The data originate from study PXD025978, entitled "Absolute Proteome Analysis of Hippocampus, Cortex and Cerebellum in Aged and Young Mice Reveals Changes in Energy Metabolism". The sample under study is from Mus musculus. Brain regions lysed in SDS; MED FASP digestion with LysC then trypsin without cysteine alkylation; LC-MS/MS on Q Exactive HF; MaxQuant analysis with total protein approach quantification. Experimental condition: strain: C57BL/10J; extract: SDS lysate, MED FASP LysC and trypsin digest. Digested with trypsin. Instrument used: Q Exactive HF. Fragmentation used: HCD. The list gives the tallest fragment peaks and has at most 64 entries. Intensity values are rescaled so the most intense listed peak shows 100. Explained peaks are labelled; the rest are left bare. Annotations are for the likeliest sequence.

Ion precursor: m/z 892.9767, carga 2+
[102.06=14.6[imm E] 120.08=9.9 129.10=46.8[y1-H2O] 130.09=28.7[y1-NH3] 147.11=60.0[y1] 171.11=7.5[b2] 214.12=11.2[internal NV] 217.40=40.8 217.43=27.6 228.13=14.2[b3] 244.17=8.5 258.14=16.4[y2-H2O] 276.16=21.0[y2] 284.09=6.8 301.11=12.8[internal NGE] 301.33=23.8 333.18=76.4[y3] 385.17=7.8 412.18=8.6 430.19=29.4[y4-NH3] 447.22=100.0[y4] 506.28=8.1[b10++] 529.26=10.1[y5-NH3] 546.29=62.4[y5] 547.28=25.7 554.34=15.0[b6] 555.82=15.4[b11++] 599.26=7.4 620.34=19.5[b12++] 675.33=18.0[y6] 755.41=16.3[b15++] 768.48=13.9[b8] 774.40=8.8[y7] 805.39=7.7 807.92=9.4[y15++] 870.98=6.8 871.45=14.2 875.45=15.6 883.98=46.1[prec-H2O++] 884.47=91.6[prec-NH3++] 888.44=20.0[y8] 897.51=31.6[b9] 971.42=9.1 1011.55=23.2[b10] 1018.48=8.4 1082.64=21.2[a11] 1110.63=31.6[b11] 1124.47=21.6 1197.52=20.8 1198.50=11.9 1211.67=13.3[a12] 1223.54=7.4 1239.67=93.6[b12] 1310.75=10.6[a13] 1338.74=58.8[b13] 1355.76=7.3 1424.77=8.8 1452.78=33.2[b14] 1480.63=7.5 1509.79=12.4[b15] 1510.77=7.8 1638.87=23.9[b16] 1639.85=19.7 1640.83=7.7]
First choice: GLGVARTLENVEVNGEK
Match probability: 0.99
Elemental formula: C75H129N23O27
Source protein: Peptidyl-prolyl cis-trans isomerase D (Ppid, Q9CR16)
Residues: 155-171
Species: Mus musculus
Observed mass: 1783.939 Da
Residues whose order the peaks leave open: G1-L2, V4-R6, T7-L8